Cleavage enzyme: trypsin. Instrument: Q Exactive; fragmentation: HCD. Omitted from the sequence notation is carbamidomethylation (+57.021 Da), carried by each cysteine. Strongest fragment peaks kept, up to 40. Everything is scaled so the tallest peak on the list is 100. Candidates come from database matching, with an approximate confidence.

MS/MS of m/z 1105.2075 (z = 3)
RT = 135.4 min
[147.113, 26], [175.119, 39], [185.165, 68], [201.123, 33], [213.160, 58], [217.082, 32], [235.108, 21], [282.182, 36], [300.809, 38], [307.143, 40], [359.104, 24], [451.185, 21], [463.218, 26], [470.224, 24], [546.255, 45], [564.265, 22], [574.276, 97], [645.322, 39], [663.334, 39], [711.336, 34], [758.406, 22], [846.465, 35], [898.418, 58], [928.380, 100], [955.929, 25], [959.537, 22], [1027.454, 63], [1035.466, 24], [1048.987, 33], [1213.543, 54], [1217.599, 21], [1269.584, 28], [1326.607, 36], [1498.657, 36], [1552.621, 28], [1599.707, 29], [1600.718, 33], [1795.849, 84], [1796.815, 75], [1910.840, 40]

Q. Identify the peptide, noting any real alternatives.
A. VLSFDTLVDNISVDPVTGDLWVGCHPNGMR
Chance of being right: 99%

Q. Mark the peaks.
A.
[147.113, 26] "n/a", [175.119, 39] "y1", [185.165, 68] "a2", [201.123, 33] "internal LS", [213.160, 58] "b2", [217.082, 32] "internal DT", [235.108, 21] "internal SF", [282.182, 36] "b3-H2O", [300.809, 38] "n/a", [307.143, 40] "n/a", [359.104, 24] "n/a", [451.185, 21] "internal SFDT", [463.218, 26] "internal LSFD", [470.224, 24] "internal PVTGD", [546.255, 45] "n/a", [564.265, 22] "n/a", [574.276, 97] "y5", [645.322, 39] "b6-H2O", [663.334, 39] "b6", [711.336, 34] "y6", [758.406, 22] "b7-H2O", [846.465, 35] "n/a", [898.418, 58] "y16^2", [928.380, 100] "y8", [955.929, 25] "y17^2", [959.537, 22] "n/a", [1027.454, 63] "y9", [1035.466, 24] "n/a", [1048.987, 33] "y19^2", [1213.543, 54] "y10", [1217.599, 21] "n/a", [1269.584, 28] "y23^2", [1326.607, 36] "y11", [1498.657, 36] "y13", [1552.621, 28] "n/a", [1599.707, 29] "y14", [1600.718, 33] "y14 13C", [1795.849, 84] "y16", [1796.815, 75] "n/a", [1910.840, 40] "y17"

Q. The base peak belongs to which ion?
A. You are looking at y8 at m/z 928.380, which corresponds to the last 8 residues (GCHPNGMR), charge 1+.

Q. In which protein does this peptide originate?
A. Serum paraoxonase/arylesterase 1 (Pon1, P55159), residues 261 to 290.